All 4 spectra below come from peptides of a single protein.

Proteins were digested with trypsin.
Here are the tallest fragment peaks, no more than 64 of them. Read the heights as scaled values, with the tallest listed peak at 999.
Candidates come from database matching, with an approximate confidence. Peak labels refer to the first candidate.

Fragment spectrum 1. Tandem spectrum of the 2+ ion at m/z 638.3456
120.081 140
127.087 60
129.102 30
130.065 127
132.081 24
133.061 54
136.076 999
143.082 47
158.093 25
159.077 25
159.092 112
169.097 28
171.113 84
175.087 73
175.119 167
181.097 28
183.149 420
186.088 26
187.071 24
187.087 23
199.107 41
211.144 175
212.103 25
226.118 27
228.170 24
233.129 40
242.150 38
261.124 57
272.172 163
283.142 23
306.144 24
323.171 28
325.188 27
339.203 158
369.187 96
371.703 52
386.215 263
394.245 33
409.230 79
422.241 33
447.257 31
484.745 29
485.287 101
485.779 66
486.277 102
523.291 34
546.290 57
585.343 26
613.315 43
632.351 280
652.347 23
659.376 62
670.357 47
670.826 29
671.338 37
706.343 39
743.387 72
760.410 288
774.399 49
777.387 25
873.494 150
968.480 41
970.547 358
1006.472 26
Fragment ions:
136.076 → immonium Y
183.149 → int. PL-CO
970.547 → y8
760.410 → y6
632.351 → y5
386.215 → y3
211.144 → int. PL
175.119 → y1
339.203 → int. PLQ
873.494 → y7
120.081 → immonium F
485.287 → y4
369.187 → y3-NH3
743.387 → y6-NH3
485.779 → y8++
261.124 → int. YP
143.082 → b2
233.129 → int. YP-CO
242.150 → int. LQ
585.343 → int. PLQFV
158.093 → y1-NH3
212.103 → int. PN
306.144 → b3
First choice: AAYPLQFVPNR
Confidence: high, 99%
Alternative assignments: none in contention

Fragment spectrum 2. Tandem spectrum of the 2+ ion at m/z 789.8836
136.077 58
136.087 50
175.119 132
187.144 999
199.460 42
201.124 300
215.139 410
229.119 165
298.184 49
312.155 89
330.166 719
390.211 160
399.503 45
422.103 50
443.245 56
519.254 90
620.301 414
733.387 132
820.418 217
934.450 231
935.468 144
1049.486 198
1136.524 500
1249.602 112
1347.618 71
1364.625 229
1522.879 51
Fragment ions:
187.144 → a2
330.166 → b3
1136.524 → y10
620.301 → y5
215.139 → b2
201.124 → int. LS
934.450 → y8
1364.625 → y12
820.418 → y7
1049.486 → y9
229.119 → int. LD
390.211 → y3
175.119 → y1
733.387 → y6
1249.602 → y11
519.254 → y4
312.155 → b3-H2O
1347.618 → y12-NH3
443.245 → b4
First choice: TLDLSDNSITENTR
Confidence: high, 99%
Alternative assignments: none in contention

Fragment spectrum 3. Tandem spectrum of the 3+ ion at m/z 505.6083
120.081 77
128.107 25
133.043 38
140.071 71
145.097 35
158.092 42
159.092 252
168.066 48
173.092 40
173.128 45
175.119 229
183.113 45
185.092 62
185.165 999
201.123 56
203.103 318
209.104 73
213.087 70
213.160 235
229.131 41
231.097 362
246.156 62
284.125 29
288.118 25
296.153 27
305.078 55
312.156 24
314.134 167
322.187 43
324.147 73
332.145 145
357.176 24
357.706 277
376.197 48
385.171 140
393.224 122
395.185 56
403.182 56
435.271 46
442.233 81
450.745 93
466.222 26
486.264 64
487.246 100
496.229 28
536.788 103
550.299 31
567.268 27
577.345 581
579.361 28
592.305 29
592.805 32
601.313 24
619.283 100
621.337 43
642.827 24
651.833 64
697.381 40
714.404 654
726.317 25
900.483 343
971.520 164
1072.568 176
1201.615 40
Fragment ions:
185.165 → a2
714.404 → y6
577.345 → y5
231.097 → int. TE
900.483 → y7
203.103 → int. TE-CO
357.706 → y6++
159.092 → immonium W
213.160 → b2
175.119 → y1
1072.568 → y9
314.134 → int. TET-H2O
971.520 → y8
332.145 → int. TET
393.224 → y3
536.788 → y9++
450.745 → y7++
442.233 → y7-NH3++
120.081 → immonium F
209.104 → int. HA
324.147 → int. WH
213.087 → int. TE-H2O
651.833 → y11++
486.264 → y8++
246.156 → y2
403.182 → int. TETA
201.123 → int. VT
395.185 → int. AWH
376.197 → y3-NH3
173.128 → int. VT-CO
183.113 → int. VT-H2O
322.187 → int. HAL
158.092 → y1-NH3
229.131 → y2-NH3
173.092 → int. TA
697.381 → y6-NH3
1201.615 → y10
145.097 → int. TA-CO
592.805 → y10-H2O++ isotope
592.305 → y10-H2O++
496.229 → int. TAWH
296.153 → int. WH-CO
466.222 → int. AWHA
601.313 → y10++
642.827 → y11-H2O++
First choice: IVTETAWHALFAR
Confidence: high, 99%
Alternative assignments: none in contention

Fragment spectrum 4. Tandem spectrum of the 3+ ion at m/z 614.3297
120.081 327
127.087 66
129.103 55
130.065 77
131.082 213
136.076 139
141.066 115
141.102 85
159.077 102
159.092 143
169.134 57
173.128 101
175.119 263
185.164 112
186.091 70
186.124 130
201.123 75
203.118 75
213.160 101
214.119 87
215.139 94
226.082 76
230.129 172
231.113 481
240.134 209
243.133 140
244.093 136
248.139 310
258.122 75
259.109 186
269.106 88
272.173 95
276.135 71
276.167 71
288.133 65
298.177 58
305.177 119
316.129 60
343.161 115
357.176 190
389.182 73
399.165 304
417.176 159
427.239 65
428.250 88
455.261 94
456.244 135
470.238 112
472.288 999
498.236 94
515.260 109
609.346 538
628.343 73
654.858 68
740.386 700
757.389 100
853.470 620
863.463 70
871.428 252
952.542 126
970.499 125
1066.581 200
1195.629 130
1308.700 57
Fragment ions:
472.288 → y4
740.386 → y6
853.470 → y7
609.346 → y5
120.081 → immonium F
248.139 → a2
175.119 → y1
871.428 → b8-H2O
131.082 → int. GT-CO
1066.581 → y9
357.176 → int. LEN
259.109 → b2-NH3
417.176 → b4-NH3
243.133 → int. LE
244.093 → int. EN
456.244 → int. VLEN
1195.629 → y10
186.124 → int. NV-CO
952.542 → y8
970.499 → b9-H2O
305.177 → y5++
343.161 → int. ENV
141.066 → int. GT-H2O
185.164 → int. VL-CO
515.260 → b5-H2O
159.077 → int. GT
173.128 → int. TV-CO
213.160 → int. VL
757.389 → b7-H2O
215.139 → int. LE-CO
455.261 → y4-NH3
269.106 → int. MH
214.119 → int. NV
226.082 → int. EN-H2O
201.123 → int. TV
258.122 → b2-H2O
628.343 → b6-H2O
276.135 → b2
276.167 → y2
654.858 → y11++
427.239 → y7++
316.129 → b3-NH3
298.177 → int. PVT
1308.700 → y11
First choice: QFGTVLENVIMHPVTR
Confidence: high, 99%
Alternative assignments: none in contention

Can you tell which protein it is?
phosphoenolpyruvate carboxykinase (ATP) (PTSG_03233, F2U4L5, Salpingoeca rosetta).

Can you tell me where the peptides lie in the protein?
IVTETAWHALFAR (155-167), QFGTVLENVIMHPVTR (323-338), TLDLSDNSITENTR (339-352), AAYPLQFVPNR (353-363).

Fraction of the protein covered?
Covered: 54 of 561 residues = 10%.